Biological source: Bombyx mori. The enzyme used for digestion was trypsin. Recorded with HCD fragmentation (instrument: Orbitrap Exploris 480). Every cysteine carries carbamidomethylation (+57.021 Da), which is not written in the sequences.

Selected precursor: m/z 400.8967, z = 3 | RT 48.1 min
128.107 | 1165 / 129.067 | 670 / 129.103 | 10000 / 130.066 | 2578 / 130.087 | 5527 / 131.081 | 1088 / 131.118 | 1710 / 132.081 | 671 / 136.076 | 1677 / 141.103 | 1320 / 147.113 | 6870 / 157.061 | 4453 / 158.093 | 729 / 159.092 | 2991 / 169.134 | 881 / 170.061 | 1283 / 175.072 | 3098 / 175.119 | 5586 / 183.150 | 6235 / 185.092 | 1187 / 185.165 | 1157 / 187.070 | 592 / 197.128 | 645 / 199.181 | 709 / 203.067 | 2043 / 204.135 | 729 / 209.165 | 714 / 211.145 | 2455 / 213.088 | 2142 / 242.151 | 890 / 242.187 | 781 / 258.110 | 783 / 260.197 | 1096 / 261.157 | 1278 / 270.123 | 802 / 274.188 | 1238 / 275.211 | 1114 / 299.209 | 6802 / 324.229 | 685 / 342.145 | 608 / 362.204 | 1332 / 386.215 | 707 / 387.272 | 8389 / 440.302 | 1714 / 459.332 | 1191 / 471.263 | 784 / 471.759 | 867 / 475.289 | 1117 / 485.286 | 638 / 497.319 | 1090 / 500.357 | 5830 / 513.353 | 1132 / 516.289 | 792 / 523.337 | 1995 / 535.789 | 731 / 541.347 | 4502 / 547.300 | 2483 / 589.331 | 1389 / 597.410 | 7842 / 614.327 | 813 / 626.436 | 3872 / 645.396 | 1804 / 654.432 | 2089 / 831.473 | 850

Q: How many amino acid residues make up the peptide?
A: The peptide has 10 residues.

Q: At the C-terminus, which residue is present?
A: Lysine (K)

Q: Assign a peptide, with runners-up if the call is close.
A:
- LQQWGEALKK [firm]

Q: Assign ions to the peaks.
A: y1-H2O = 129.103 | y1-NH3 = 130.087 | y1 = 147.113 | immonium W = 159.092 | b2 = 242.151 | y2 = 275.211 | y4 = 459.332 | y8-H2O^2+ = 471.263 | y8-NH3^2+ = 471.759 | y9-NH3^2+ = 535.789 | y6 = 645.396 | y7 = 831.473

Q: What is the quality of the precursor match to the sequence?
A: The computed m/z is 400.8960; the error is therefore +1.7 ppm.